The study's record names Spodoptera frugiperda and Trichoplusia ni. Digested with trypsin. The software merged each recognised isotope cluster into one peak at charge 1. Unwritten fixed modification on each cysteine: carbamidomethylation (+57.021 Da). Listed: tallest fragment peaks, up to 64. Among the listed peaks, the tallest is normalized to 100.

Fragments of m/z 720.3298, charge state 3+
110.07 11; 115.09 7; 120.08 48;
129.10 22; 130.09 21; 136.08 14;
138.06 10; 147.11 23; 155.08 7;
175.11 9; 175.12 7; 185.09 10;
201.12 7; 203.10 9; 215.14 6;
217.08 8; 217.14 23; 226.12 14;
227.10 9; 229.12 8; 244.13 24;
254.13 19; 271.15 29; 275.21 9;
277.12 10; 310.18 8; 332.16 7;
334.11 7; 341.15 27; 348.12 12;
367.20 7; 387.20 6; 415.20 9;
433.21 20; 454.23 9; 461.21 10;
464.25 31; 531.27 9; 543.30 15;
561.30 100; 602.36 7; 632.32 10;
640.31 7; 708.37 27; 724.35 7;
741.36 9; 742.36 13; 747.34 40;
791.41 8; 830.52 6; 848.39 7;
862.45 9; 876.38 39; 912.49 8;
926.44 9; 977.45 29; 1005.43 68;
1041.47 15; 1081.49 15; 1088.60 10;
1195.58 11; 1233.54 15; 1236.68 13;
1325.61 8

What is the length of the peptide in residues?
Its length is 18 residues.

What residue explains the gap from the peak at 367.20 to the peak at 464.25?
The difference is 97.05, which corresponds to proline (P), residue mass 97.05.

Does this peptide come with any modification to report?
Yes. Mods: oxidation on M12.

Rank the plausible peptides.
NRPYTDEELDAM[+15.9949]FPPGYK [almost certain]

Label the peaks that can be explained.
  120.08 imm(F)
  129.10 y1-H2O
  130.09 y1-NH3
  136.08 imm(Y)
  147.11 y1
  155.08 int. PG
  201.12 int. LD-CO
  217.08 int. TD
  229.12 int. LD
  254.13 b2-NH3
  271.15 b2
  310.18 y2
  334.11 int. DAM[+15.9949]
  367.20 y3
  415.20 int. PPGY
  464.25 y4
  531.27 b4
  561.30 y5
  632.32 b5
  708.37 y6
  747.34 b6
  791.41 y7-CH4SO
  848.39 a7
  862.45 y8-CH4SO
  876.38 b7
  926.44 y8
  1005.43 b8
  1041.47 y9
  1233.54 b10

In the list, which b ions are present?
b2, b4, b5, b6, b7, b8 and b10.

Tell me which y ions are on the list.
y1, y2, y3, y4, y5, y6, y8 and y9.

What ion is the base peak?
The signal at m/z 561.30 is annotated y5: the last 5 residues (PPGYK), charge 1+.

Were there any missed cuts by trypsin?
None were missed.